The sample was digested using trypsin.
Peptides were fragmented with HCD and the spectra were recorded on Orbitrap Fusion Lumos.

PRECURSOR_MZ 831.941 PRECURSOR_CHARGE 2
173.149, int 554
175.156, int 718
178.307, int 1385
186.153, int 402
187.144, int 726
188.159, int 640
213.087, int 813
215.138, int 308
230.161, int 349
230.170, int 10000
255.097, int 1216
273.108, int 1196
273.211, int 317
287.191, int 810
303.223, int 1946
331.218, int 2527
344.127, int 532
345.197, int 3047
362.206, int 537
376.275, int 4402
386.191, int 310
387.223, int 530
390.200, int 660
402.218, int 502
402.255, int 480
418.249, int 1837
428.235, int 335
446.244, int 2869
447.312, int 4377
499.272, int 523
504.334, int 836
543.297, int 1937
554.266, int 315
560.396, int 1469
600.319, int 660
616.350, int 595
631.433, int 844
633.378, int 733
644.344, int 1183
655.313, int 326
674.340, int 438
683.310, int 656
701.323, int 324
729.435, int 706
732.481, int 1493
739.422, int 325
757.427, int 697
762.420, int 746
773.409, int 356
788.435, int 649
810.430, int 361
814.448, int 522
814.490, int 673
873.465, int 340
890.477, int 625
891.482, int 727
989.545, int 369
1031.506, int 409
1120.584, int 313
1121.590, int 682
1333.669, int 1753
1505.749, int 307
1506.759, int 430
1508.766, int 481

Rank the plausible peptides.
(tmt)-TPDMVQEEQK(tmt)
Assignment confidence: highly likely, 90%
Other possibilities: (tmt)-TDPMVQEEQK(tmt) (less likely, 5%)
Two adjacent residues could be the other way round.

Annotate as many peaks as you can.
tag ion (230.170), a1 (303.223), b1 (331.218), PDM internal (344.127), y1 (376.275), y2 (504.334), b3 (543.297), y3-NH3 (616.350), y3 (633.378), b4 (674.340), y4 (762.420), b5 (773.409), y5 (890.477), y6 (989.545), y7 (1120.584)

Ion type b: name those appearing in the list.
b1, b3, b4 and b5.